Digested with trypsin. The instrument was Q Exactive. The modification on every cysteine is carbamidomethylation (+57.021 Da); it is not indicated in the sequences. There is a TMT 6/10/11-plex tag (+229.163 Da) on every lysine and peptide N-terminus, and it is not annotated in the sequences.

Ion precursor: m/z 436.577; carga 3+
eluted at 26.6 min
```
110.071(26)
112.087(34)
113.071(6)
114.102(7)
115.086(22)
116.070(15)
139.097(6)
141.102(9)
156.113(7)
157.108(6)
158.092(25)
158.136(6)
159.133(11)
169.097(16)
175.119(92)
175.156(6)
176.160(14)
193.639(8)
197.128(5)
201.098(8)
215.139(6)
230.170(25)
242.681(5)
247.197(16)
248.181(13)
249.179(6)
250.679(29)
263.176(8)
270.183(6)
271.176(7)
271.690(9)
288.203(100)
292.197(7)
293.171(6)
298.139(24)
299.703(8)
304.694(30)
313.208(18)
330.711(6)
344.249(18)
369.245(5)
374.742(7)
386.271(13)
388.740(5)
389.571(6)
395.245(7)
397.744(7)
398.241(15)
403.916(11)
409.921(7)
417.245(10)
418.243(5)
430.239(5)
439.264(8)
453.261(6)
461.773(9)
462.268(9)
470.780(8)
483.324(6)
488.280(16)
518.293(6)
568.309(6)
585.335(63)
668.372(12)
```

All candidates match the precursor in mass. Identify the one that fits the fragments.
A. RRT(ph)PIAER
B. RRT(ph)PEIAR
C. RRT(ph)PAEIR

C
Totals of matched b and y ions: 7 for A, 7 for B and 9 for C.

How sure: very high, 99%
Annotation: 175.119 is y1, 288.203 is y2, 417.245 is y3, 488.280 is y4, 585.335 is y5, 293.171 is y5 2+, 386.271 is b1, 193.639 is b1 2+, 271.690 is b2 2+, 157.108 is y1-H2O, 158.092 is y1-NH3, 271.176 is y2-NH3, 568.309 is y5-NH3, 668.372 is y6-H3PO4, 263.176 is b2-NH3 2+, 313.208 is b3-H3PO4 2+, 461.773 is b6-H3PO4 2+, 403.916 is precursor-H3PO4 3+, 141.102 is PA-CO internal, 169.097 is PA internal, 298.139 is PAE internal, 112.087 is imm R-NH3, 230.170 is intact tag